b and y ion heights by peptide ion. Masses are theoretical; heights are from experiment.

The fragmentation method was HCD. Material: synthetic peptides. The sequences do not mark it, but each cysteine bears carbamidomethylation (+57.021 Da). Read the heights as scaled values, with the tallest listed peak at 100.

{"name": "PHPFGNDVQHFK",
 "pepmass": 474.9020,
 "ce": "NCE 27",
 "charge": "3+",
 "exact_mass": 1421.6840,
 "mz": [147.113,216.124,235.119,240.124,268.634,280.153,294.181,325.656,329.687,332.172,383.169,387.201,431.240,432.704,444.222,472.733,479.240,496.733,536.262,546.267,559.299,565.262,594.793,638.797,650.305,658.367,663.323,765.331,773.394,864.400,887.437,944.458,992.458,1091.527,1188.580],
 "intensity": [5,1,95,1,1,1,11,2,6,1,11,2,10,1,1,3,2,1,3,11,13,1,100,1,2,7,3,10,4,1,2,15,1,7,1],
 "annotation": ["y1","y3(2+)","b2","b4(2+)","b5(2+)","y4(2+)","y2","b6(2+)","y5(2+)","b3","b7(2+)","y6(2+)","y3","b8(2+)","y7(2+)","y8(2+)","b4","b9(2+)","b5","y9(2+)","y4","b10(2+)","y10(2+)","b11(2+)","b6","y5","y11(2+)","b7","y6","b8","y7","y8","b9","y9","y10"]}

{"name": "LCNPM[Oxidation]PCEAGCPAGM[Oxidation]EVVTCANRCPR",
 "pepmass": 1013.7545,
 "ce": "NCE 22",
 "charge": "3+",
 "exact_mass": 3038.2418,
 "mz": [274.122,388.165,485.218,517.735,567.269,632.253,783.353,867.398,947.413,1011.442,1018.379,1075.964,1089.416,1155.979,1204.505,1278.023,1306.468,1326.549,1383.571,1384.546],
 "intensity": [24,26,4,5,4,41,9,19,4,15,4,3,5,5,100,5,4,40,11,12],
 "annotation": ["b2","b3","b4","y8(2+)","y9(2+)","b5","y13(2+)","y15(2+)","y16(2+)","y18(2+)","b8","y19(2+)","b9","y20(2+)","y21(2+)","y22(2+)","b11","y23(2+)","y24(2+)","b24(2+)"]}

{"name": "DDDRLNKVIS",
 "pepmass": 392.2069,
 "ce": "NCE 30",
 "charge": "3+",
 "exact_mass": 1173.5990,
 "mz": [106.050,219.134,231.061,251.598,446.297,472.780,478.743,502.189,530.293,535.285,560.340,615.273,729.316,857.411],
 "intensity": [100,36,19,8,5,33,17,17,10,6,7,5,11,20],
 "annotation": ["y1","y2","b2","b4(2+)","y4","y8(2+)","b8(2+)","b4","y9(2+)","b9(2+)","y5","b5","b6","b7"]}

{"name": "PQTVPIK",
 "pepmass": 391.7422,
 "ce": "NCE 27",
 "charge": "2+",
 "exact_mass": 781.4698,
 "mz": [147.113,226.119,260.197,327.166,343.216,357.250,426.235,456.318,523.287,557.366,636.372,685.424],
 "intensity": [64,45,8,21,1,100,63,10,17,56,6,48],
 "annotation": ["y1","b2","y2","b3","y6(2+)","y3","b4","y4","b5","y5","b6","y6"]}

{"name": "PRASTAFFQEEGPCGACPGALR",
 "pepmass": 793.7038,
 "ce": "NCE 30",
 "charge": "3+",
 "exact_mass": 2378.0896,
 "mz": [175.119,254.161,257.161,288.203,292.661,325.198,337.176,359.240,366.195,412.230,416.262,439.730,481.221,503.759,513.314,529.747,558.258,568.280,584.315,622.779,632.801,661.312,673.345,709.839,731.383,744.382,789.854,801.404,878.452,961.434,1006.510,1058.487,1115.508,1135.553,1141.526,1244.551,1264.596,1321.617,1373.594,1501.652],
 "intensity": [13,5,7,10,2,1,7,4,7,4,8,9,8,16,90,78,32,19,37,2,6,6,51,2,100,27,2,83,52,33,27,64,70,22,2,26,35,31,17,3],
 "annotation": ["y1","b2","y5(2+)","y2","b6(2+)","b3","y6(2+)","y3","b7(2+)","b4","y4","b8(2+)","y9(2+)","b9(2+)","y5","y10(2+)","y11(2+)","b10(2+)","b6","y12(2+)","b11(2+)","b12(2+)","y6","b13(2+)","b7","y7","b14(2+)","y8","b8","y9","b9","y10","y11","b10","y21(2+)","y12","b11","b12","y13","y14"]}

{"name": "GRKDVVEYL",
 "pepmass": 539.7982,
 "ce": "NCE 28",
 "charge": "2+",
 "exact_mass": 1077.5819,
 "mz": [132.102,214.130,278.664,295.165,328.198,342.225,392.719,424.208,457.252,474.251,523.276,556.320,622.345,655.389,784.431,865.467,947.495],
 "intensity": [18,2,1,70,6,2,20,4,11,67,1,17,1,43,100,1,16],
 "annotation": ["y1","b2","b5(2+)","y2","b6(2+)","b3","b7(2+)","y3","b4","b8(2+)","y4","b5","y5","b6","b7","y7","b8"]}

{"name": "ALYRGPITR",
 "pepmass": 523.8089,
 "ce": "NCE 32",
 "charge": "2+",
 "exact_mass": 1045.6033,
 "mz": [175.119,185.128,276.167,329.687,348.192,350.217,431.748,486.303,488.290,504.293,543.325,561.314,658.367,771.451,872.499],
 "intensity": [100,29,7,4,4,6,13,17,5,28,96,13,6,51,44],
 "annotation": ["y1","b2","y2","b6(2+)","b3","y6(2+)","y7(2+)","y4","y8(2+)","b4","y5","b5","b6","b7","b8"]}